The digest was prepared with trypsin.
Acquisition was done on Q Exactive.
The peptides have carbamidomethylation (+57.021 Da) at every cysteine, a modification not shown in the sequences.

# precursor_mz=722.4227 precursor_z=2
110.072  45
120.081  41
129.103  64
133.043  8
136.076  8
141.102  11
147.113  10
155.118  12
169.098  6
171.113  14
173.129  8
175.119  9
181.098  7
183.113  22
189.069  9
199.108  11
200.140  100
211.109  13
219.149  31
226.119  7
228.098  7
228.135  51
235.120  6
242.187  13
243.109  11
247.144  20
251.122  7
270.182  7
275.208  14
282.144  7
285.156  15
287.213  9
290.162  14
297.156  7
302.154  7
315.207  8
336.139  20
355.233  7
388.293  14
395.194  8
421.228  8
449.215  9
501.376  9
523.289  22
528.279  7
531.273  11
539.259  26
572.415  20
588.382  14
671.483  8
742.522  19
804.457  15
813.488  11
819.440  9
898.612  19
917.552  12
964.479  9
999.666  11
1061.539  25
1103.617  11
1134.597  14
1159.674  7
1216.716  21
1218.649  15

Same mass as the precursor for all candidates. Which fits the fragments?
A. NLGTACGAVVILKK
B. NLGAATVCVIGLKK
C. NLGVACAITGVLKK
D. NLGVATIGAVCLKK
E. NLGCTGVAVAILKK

Best fit: E
Matched b and y ions stand at 8 for A, 8 for B, 7 for C, 7 for D and 12 for E.

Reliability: firm, 99%
Annotated peaks: 147.113 is y1 +K; 275.208 is y2 +K; 388.293 is y3 +L; 501.376 is y4 +I; 572.415 is y5 +A; 671.483 is y6 +V; 742.522 is y7 +A; 898.612 is y9 +GV; 999.666 is y10 +T; 1216.716 is y12 +GC; 228.135 is b2 +NL; 285.156 is b3 +G; 129.103 is y1-H2O; 211.109 is b2-NH3; 200.140 is a2; 270.182 is int VAV; 355.233 is int AVAI; 133.043 is imm(C(cam))